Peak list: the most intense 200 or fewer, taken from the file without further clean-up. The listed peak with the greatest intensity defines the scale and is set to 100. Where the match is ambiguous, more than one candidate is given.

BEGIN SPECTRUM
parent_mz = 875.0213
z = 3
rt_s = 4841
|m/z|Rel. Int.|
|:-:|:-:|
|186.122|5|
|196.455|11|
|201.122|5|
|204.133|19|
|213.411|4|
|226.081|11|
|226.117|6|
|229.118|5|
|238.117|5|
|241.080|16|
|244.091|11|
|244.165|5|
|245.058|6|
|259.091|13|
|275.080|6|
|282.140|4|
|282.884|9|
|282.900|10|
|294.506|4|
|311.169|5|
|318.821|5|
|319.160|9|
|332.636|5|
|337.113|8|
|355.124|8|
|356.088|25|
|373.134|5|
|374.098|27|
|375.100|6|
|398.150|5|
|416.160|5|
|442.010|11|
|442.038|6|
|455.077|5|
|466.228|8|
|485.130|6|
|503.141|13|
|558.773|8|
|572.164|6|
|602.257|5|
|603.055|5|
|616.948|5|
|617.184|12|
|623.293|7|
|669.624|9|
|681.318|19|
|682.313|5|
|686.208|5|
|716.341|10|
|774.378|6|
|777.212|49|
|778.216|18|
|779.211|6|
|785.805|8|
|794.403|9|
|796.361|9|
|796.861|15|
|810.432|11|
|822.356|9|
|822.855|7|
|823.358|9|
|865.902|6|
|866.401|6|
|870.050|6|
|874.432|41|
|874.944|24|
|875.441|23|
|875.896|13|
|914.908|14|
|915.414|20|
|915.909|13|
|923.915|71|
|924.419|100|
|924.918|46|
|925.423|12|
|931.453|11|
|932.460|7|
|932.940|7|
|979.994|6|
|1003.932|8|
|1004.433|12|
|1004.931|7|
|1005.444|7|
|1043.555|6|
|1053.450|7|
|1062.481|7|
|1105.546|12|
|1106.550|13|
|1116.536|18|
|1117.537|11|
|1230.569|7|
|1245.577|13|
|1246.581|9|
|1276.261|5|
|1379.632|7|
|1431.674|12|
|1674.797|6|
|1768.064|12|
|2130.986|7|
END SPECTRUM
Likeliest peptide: C[Pyro-carbamidomethyl]TEENC[Carbamidomethyl]PGTC[Carbamidomethyl]SVEGGAHINTFDGK, 75%; or another sequence or form, 25%
Neutral mass: 2622.042 Da
Peak identities: 204.13 -> y2 +GK | 319.16 -> y3 +D | 466.23 -> y4 +F | 681.32 -> y6 +NT | 794.40 -> y7 +I | 931.45 -> y8 +H | 1116.54 -> y11 +GGA | 558.77 -> y11 2+ | 1245.58 -> y12 +E | 623.29 -> y12 2+ | 1431.67 -> y14 +SV | 716.34 -> y14 2+ | 796.36 -> y15 2+ +C[Carbamidomethyl] | 923.92 -> y18 2+ +PGT | 1003.93 -> y19 2+ +C[Carbamidomethyl] | 245.06 -> b2 +C[Pyro-carbamidomethyl]T | 374.10 -> b3 +E | 503.14 -> b4 +E | 617.18 -> b5 +N | 777.21 -> b6 +C[Carbamidomethyl] | 186.12 -> y2-H2O | 914.91 -> y18-H2O 2+ | 915.41 -> y18-NH3 2+ | 356.09 -> b3-H2O | 485.13 -> b4-H2O | 201.12 -> VE-CO internal | 226.08 -> EN-H2O internal | 229.12 -> VE internal | 241.08 -> EE-H2O internal | 244.09 -> EN internal | 259.09 -> EE internal | 275.08 -> NC[Carbamidomethyl] internal | 355.12 -> EEN-H2O internal | 373.13 -> EEN internal | 416.16 -> C[Carbamidomethyl]PGT internal | 602.26 -> PGTC[Carbamidomethyl]SV internal | 375.10 -> b3 M+1 | 778.22 -> b6 M+1 | 796.86 -> y15 2+ M+1 | 915.91 -> y18-NH3 2+ M+1 | 924.42 -> y18 2+ M+1 | 924.92 -> y18 2+ M+2 | 925.42 -> y18 2+ M+3 | 932.46 -> y8 M+1 | 1004.43 -> y19 2+ M+1 | 1004.93 -> y19 2+ M+2 | 1117.54 -> y11 M+1 | 1246.58 -> y12 M+1

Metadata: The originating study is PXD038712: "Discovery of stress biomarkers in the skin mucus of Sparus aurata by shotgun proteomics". Sample organism: Sparus aurata. Cleavage enzyme: trypsin. The peptides were measured on Q Exactive.